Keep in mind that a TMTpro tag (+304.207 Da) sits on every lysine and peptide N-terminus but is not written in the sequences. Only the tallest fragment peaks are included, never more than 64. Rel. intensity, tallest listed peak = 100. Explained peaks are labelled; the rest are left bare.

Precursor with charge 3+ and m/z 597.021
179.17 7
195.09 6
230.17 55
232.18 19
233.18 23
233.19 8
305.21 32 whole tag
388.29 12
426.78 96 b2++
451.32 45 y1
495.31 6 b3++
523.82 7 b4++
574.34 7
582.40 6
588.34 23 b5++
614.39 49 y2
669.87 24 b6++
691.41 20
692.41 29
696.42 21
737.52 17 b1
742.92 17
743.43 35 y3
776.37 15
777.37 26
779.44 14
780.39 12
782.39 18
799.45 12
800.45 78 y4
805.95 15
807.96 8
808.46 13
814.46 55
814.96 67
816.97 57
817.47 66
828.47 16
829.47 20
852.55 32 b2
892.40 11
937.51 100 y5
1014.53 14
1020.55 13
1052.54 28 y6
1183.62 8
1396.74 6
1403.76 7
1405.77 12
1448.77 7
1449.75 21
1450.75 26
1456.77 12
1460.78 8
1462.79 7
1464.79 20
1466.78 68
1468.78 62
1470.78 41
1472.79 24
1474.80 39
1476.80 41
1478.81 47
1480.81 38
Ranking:
1. KDHGEYK [99%]
PTMs: only the fixed ones
Chemical formula: C62[13C]21H132N14[15N]6O22
Calculated mass: 1788.0352 Da
Intensity explained: 33%
Bond coverage: 6 of 6
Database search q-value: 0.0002
From protein: Myomesin 2 (Myom2, Q14BI5)
Taxon: Mus musculus
Residues the ladder does not order: none

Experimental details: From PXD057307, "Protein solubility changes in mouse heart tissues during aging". The sample was taken from Mus musculus. Conditions of this sample: material: heart tissue; fraction: 40. The protein sample was treated with trypsin for digestion. How were the spectra acquired? On Q Exactive HF, using HCD.